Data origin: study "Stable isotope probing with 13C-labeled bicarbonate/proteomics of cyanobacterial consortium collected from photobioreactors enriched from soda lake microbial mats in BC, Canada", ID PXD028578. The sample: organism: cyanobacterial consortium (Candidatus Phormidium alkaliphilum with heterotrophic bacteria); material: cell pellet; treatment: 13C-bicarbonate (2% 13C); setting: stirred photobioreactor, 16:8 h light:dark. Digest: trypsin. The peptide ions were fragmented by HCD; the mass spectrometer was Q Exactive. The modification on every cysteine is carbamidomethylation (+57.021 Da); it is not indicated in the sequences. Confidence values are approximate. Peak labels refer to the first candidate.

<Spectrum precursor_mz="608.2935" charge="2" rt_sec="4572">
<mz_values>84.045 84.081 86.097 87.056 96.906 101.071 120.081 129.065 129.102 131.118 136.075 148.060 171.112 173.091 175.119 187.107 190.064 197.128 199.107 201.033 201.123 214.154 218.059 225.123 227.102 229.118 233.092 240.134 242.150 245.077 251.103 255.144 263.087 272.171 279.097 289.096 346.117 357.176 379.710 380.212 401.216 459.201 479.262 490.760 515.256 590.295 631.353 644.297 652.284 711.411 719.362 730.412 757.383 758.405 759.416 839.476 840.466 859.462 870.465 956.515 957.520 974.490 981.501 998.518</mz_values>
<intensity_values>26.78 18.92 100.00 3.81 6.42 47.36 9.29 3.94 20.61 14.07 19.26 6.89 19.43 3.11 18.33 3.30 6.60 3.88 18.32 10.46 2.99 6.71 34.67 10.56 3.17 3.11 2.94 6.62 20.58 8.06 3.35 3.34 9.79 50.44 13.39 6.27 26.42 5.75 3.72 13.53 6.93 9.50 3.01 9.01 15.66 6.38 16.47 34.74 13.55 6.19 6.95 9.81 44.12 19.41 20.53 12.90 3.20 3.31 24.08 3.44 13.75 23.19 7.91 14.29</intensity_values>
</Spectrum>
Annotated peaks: 175.119 [y1], 272.171 [y2], 401.216 [y3], 515.256 [y4], 644.297 [y5], 757.383 [y6], 870.465 [y7], 998.518 [y8], 218.059 [b2], 346.117 [b3], 459.201 [b4], 255.144 [y2-17], 981.501 [y8-17], 490.760 [y8-18^2], 190.064 [a2], 199.107 [int(EP-28)], 214.154 [int(QL-28)], 227.102 [int(EP)], 242.150 [int(QL)], 289.096 [int(CQ)], 357.176 [int(LEN)], 84.045 [immonium E-18], 86.097 [immonium L/I], 87.056 [immonium N], 101.071 [immonium Q]
Leading candidate: GCQLLENEPR (confidence 99%)
Theoretical neutral mass: 1214.5714 Da | Precursor error: +0.9 ppm | Order not shown by the fragments: G1-C2